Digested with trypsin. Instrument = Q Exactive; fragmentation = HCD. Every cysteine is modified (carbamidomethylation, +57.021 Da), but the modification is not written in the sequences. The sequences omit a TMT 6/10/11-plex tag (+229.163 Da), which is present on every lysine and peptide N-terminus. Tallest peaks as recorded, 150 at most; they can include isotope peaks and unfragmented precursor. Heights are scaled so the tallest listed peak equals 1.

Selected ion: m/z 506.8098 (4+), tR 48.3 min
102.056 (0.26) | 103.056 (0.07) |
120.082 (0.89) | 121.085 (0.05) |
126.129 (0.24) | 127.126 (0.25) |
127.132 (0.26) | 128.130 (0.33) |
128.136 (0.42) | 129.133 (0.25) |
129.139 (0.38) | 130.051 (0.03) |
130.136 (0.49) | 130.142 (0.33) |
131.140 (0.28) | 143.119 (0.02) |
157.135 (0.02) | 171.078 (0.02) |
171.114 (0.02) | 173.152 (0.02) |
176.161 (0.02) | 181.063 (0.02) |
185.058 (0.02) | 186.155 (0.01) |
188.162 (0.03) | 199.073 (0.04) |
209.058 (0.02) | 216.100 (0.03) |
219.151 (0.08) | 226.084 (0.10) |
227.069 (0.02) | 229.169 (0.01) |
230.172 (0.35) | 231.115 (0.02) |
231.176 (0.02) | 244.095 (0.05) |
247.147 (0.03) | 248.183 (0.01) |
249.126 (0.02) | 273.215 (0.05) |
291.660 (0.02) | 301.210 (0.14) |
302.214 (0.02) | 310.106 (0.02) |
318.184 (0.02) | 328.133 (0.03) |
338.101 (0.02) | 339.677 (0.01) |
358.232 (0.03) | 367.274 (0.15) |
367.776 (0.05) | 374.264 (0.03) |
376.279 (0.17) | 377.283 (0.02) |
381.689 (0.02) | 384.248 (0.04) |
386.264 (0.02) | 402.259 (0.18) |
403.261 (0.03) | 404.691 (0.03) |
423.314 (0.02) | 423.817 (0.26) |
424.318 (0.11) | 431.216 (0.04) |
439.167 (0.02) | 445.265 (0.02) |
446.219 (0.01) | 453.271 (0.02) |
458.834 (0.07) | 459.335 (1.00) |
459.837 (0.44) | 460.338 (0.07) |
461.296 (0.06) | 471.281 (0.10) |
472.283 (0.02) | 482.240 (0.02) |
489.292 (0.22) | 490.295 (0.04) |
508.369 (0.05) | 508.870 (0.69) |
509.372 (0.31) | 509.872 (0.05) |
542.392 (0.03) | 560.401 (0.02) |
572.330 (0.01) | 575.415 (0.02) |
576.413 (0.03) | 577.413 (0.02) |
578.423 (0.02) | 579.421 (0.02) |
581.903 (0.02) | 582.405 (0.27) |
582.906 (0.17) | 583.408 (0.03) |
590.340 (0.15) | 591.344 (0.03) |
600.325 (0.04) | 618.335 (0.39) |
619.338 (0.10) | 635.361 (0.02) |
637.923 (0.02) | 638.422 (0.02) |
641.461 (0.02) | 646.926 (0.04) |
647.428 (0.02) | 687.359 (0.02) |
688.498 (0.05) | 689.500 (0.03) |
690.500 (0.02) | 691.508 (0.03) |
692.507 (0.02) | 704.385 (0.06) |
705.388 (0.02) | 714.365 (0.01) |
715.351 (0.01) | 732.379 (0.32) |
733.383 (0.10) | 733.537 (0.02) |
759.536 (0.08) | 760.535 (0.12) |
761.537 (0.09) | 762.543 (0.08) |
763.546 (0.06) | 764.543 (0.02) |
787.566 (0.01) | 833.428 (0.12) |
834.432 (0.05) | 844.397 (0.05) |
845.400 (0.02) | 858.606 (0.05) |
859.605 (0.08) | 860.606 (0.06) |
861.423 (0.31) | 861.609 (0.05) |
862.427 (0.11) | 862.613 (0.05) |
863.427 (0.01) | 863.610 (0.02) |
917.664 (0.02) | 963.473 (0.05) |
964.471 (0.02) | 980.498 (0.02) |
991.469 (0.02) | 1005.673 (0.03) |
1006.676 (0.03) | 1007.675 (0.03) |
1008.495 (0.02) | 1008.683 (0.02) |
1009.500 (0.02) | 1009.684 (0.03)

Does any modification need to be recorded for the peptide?
No.

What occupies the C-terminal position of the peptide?
It is lysine (K).

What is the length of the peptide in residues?
12 amino acid residues.

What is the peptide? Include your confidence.
ATSENEFVALKK (almost certain, 99%)

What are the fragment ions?
376.279 y1 | 733.537 y2 | 367.274 y2(2+) | 423.817 y3(2+) | 917.664 y4 | 459.335 y4(2+) | 508.870 y5(2+) | 582.405 y6(2+) | 646.926 y7(2+) | 301.210 b1 | 402.259 b2 | 489.292 b3 | 618.335 b4 | 732.379 b5 | 861.423 b6 | 1008.495 b7 | 637.923 y7-18(2+) | 384.248 b2-18 | 471.281 b3-18 | 600.325 b4-18 | 714.365 b5-18 | 715.351 b5-17 | 844.397 b6-17 | 991.469 b7-17 | 273.215 a1 | 374.264 a2 | 461.296 a3 | 590.340 a4 | 704.385 a5 | 833.428 a6 | 980.498 a7 | 143.119 internal-VA-28 | 171.114 internal-VA | 216.100 internal-EN-28 | 219.151 internal-FV-28 | 226.084 internal-EN-18 | 244.095 internal-EN | 247.147 internal-FV | 318.184 internal-FVA | 542.392 internal-ALK | 641.461 internal-VALK | 102.056 imm. E | 120.082 imm. F | 230.172 whole tag | 126.129 reporter | 127.126 reporter | 127.132 reporter | 128.130 reporter | 128.136 reporter | 129.133 reporter | 129.139 reporter | 130.136 reporter | 130.142 reporter | 131.140 reporter | 121.085 imm. F iso1 | 231.176 whole tag iso1 | 302.214 b1 iso1 | 367.776 y2(2+) iso1 | 377.283 y1 iso1 | 403.261 b2 iso1 | 424.318 y3(2+) iso1 | 459.837 y4(2+) iso1 | 460.338 y4(2+) iso2 | 472.283 b3-18 iso1 | 490.295 b3 iso1 | 509.372 y5(2+) iso1 | 509.872 y5(2+) iso2 | 582.906 y6(2+) iso1 | 583.408 y6(2+) iso2 | 591.344 a4 iso1 | 619.338 b4 iso1 | 638.422 y7-18(2+) iso1 | 647.428 y7(2+) iso1 | 705.388 a5 iso1 | 733.383 b5 iso1 | 834.432 a6 iso1 | 845.400 b6-17 iso1 | 862.427 b6 iso1 | 863.427 b6 iso2 | 1009.500 b7 iso1